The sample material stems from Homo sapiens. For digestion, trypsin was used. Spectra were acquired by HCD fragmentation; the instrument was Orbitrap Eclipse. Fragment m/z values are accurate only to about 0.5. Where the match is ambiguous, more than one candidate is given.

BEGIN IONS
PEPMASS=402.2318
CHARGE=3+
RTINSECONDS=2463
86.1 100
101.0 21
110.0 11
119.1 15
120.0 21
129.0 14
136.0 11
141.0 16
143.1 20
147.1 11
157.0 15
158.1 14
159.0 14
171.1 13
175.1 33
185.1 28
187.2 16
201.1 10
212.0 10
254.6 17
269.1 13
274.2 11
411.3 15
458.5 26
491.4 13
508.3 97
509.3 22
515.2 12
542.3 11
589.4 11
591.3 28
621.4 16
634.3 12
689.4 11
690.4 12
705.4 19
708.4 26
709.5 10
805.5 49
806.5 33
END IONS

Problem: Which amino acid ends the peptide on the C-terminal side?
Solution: Arginine [R].

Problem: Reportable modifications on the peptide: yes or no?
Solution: None.

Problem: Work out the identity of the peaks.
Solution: y1 +R at 175.1 | y2 +V at 274.2 | y3 +H at 411.3 | y4 +P at 508.3 | y5 +L at 621.4 | y6 +S at 708.4 | y7 +P at 805.5 | b2 +LG at 171.1 | y6-H2O at 690.4 | a2 at 143.1 | Imm-L/I at 86.1 | Imm-H at 110.0 | y4 iso1 at 509.3 | y6 iso1 at 709.5

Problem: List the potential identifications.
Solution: LGTQPSLPHVR [99%]

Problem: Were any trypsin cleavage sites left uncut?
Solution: None.

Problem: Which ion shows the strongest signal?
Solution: That's Imm-L/I at m/z 86.1, in other words the immonium ion of leucine or isoleucine.